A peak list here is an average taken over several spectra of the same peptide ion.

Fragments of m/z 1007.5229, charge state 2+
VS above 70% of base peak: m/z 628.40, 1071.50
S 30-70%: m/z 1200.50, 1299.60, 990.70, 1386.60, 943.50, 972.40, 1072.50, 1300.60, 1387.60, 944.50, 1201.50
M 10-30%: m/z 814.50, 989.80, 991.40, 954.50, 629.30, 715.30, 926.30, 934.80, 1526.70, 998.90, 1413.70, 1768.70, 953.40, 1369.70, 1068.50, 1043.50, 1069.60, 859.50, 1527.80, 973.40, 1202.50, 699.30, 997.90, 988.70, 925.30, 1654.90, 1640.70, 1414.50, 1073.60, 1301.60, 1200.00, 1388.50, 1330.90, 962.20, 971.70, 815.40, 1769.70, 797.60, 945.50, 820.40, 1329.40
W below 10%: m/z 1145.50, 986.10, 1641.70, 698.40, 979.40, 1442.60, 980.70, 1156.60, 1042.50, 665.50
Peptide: IRENDAC[Carbamidomethyl]LVEVNLNNIK - secure
Modifications: carbamidomethylation on C7
Formula: C84H144N26O29S
Monoisotopic mass: 2013.0313 Da
Explained intensity: 63%
Order not fixed by the main ion series: I1-D5, C7-L8, N15-K17
Peak assignments: 628.40 b5 | 629.30 b5 M+1 | 699.30 b6 | 715.30 y6 | 814.50 y7 | 815.40 y7 M+1 | 943.50 y8 | 944.50 y8 M+1 | 954.50 b8-18 | 972.40 b8 | 973.40 b8 M+1 | 1042.50 y9 | 1043.50 a9 | 1071.50 b9 | 1072.50 b9 M+1 | 1200.50 b10 | 1201.50 b10 M+1 | 1299.60 b11 | 1300.60 b11 M+1 | 1369.70 y12-17 | 1386.60 y12 | 1387.60 y12 M+1 | 1413.70 b12 | 1414.50 b12 M+1 | 1526.70 b13 | 1527.80 b13 M+1 | 1640.70 b14 | 1641.70 b14 M+1

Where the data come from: Material from Rattus norvegicus was analysed. Fragmentation mode: CID. Fragments were measured at unit resolution, so match them within 0.5 m/z.